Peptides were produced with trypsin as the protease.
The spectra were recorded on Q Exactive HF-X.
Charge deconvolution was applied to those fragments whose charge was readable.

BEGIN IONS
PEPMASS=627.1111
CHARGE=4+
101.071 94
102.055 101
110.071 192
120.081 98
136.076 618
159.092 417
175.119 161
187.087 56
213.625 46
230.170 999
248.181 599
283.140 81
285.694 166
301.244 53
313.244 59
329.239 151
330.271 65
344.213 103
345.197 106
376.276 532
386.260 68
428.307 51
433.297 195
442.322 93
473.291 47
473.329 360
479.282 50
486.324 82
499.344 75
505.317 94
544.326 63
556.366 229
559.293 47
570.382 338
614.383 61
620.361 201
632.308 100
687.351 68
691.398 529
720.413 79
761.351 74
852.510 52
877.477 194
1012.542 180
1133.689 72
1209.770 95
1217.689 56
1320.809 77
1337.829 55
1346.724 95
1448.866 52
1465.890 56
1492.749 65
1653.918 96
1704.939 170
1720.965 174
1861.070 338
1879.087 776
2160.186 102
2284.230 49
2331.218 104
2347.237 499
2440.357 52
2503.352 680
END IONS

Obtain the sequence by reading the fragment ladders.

In neutral form, the 4+ precursor at m/z 627.1111 has a mass of 2504.415 Da.

The y-ion series, read from the C-terminus, with a start of 19.018 (water plus a proton):
y1 376.276: +357.258 = K(+229.16)
y2 473.329: +97.053 = P
y3 570.382: +97.053 = P
y(n) 852.510: +282.128 = a stretch of undetermined residues
y(n) 1209.770: +357.260 = K(+229.16)
y(n) 1337.829: +128.059 = Q
y(n) 1465.890: +128.061 = Q
What remains between the final y ion and the whole peptide (MH+)? 1039.53 = a stretch of undetermined residues

Here is the b series, read from the N-terminus and starting from a proton (1.007):
b1 344.213: +343.206 = N with the terminal +229.16
b3 620.361: +276.148 = maybe L/I + Y; order not shown
b4 691.398: +71.037 = A
b5 877.477: +186.079 = W
b(n) 1653.918: +776.441 = a stretch of undetermined residues

b 877.477 plus y 1465.890 differs from the neutral mass plus two protons by 163.06 = Y

Putting the steps together: (tmt)-N<gap 276.148>AWYQQK(tmt)<gap 282.128>PPK(tmt). This is not a full sequence.

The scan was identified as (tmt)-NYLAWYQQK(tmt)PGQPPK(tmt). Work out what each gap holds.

276.148 = YL (calculated 276.147)
282.128 = PGQ (calculated 282.133)
Total: 2504.415 Da calculated, 2504.415 Da from the precursor.

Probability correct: 0.99
Peak assignments:
intact tag: 230.170
imm(Y): 136.076
y1: 376.276
b4: 691.398
imm(W): 159.092
y2: 473.329
y3: 570.382
b3: 620.361
b5: 877.477
y3++: 285.694
b1: 344.213
b9: 1653.918
y7: 1209.770
imm(Q): 101.071
internal-PGQ: 283.140
y8-NH3: 1320.809
internal-QQK(tmt): 614.383
y9: 1465.890
y8: 1337.829
y9-NH3: 1448.866
y6: 852.510
a2: 479.282